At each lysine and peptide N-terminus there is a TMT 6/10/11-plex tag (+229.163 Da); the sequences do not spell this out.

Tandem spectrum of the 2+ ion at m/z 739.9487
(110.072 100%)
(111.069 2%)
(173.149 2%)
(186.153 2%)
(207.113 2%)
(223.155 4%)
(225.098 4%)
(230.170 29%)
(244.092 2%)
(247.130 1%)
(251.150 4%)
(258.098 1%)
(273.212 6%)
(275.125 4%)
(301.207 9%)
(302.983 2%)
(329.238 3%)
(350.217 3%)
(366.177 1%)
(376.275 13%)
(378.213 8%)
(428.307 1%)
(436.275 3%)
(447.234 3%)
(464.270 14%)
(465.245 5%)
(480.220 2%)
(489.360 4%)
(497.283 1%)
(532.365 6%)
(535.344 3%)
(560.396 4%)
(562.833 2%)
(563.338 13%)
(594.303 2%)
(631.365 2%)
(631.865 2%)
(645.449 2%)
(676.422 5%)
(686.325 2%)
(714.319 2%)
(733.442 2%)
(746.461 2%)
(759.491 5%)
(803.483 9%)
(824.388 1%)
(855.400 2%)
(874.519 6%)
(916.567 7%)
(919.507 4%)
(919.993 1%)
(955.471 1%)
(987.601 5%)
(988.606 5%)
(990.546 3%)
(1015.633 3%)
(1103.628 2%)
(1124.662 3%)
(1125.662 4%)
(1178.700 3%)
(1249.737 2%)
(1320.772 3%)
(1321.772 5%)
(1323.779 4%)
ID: AYVLGGEALK (firm)
PTMs: only the fixed ones; Formula: C63[13C]8H117N13[15N]2O18; Calculated mass: 1477.8910 Da; Error: -5.5 ppm; Explained intensity: 38%; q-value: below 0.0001
Peak assignments: intact tag (230.170), GGE internal (244.092), a1 (273.212), b1 (301.207), y1 (376.275), a2 (436.275), b2 (464.270), y2 (489.360), a3 (535.344), y3 (560.396), b3 (563.338), b4 (676.422), b5 (733.442), y5 (746.461), y6 (803.483), y7 (916.567), b7 (919.507), b8 (990.546), y8 (1015.633), b9 (1103.628), y9 (1178.700)

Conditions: Sample origin: Equus caballus. The sample: strain: Warmblood; material: gluteus medius muscle; mixed groups: myofibrillar myopathy and control horses in one TMT10 set; extract: RIPA buffer protein extract, tryptic peptides. Proteins were cut into peptides with trypsin. The experiment used Q Exactive HF as its mass spectrometer.